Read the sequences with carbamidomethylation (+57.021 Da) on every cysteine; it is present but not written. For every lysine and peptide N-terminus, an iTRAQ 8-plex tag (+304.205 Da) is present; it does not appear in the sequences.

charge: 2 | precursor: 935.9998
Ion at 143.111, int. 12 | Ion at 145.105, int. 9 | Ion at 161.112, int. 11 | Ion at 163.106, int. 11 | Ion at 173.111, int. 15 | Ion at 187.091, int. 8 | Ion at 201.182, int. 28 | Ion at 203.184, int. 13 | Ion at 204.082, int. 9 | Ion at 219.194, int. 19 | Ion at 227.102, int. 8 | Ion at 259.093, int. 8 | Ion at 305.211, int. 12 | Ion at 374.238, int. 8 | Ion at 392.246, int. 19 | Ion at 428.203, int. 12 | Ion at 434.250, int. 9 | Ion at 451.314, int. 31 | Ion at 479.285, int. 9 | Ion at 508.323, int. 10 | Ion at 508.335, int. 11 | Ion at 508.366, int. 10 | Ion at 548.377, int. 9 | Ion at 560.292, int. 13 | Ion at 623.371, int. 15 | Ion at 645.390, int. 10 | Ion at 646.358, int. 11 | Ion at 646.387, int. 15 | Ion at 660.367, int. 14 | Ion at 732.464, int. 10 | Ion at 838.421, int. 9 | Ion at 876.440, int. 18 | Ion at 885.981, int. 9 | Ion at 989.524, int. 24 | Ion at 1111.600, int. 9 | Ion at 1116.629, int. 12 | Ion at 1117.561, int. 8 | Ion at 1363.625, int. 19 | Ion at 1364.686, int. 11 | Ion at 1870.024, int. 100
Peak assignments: 451.314 y1 +K, 508.335 y2 +G, 623.371 y3 +N(+0.98), 392.246 b1 +S, 479.285 b2 +S, 876.440 b5 +YSF, 989.524 b6 +I, 1363.625 b9 +QMN(+0.98), 305.211 cleaved tag
Best hit: SSYSFIQMN(+0.98)GK, probability 90%; or SSYSFIQMNGK picked at isotope +1, probability 5%
Calculated mass: 1869.9756 Da | Error: +5.0 ppm | Protein match: beta-ketoacyl-[acyl-carrier-protein] synthase III (KASIII-1, D8KXZ1) | Residues: 283-293 | Order not shown by the fragments: Y3-F5, Q7-M8

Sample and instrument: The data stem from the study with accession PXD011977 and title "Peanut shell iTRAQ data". The biological source of the sample is Arachis hypogaea. Digestion: trypsin. The experiment used TripleTOF 5600 as its mass spectrometer.